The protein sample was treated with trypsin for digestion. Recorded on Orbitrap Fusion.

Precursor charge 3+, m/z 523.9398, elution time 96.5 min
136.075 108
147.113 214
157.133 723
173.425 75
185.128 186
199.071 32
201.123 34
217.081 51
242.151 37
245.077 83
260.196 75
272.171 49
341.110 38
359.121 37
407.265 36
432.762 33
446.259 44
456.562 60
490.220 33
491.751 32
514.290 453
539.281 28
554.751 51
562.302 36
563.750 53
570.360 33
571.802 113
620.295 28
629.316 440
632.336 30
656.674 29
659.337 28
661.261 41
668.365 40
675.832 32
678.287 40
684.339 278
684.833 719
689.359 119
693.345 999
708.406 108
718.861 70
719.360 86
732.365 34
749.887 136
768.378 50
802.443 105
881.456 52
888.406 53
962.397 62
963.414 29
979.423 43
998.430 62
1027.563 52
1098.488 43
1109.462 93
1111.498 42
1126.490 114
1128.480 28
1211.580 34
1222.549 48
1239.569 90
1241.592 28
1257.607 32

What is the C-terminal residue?
K = lysine.

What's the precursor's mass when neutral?
The m/z less the proton mass (1.00728), all multiplied by 3, is 1568.798 Da.

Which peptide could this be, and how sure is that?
{"ALQDDYRPGFFIK": "99%"}

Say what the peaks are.
693.35,y11++
157.13,a2
684.83,y11-NH3++
514.29,y8++
629.32,y10++
684.34,y11-H2O++
147.11,y1
185.13,b2
749.89,y12++
571.80,y9++
708.41,y6
136.08,immonium Y
260.20,y2
1027.56,y8
359.12,int. QDD
242.15,int. LQ
407.27,y3
562.30,int. PGFFI
432.76,y7++

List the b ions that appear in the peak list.
b2.

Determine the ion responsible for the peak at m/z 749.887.
That's y12++ at m/z 749.887, in other words the last 12 residues (LQDDYRPGFFIK), charge 2+.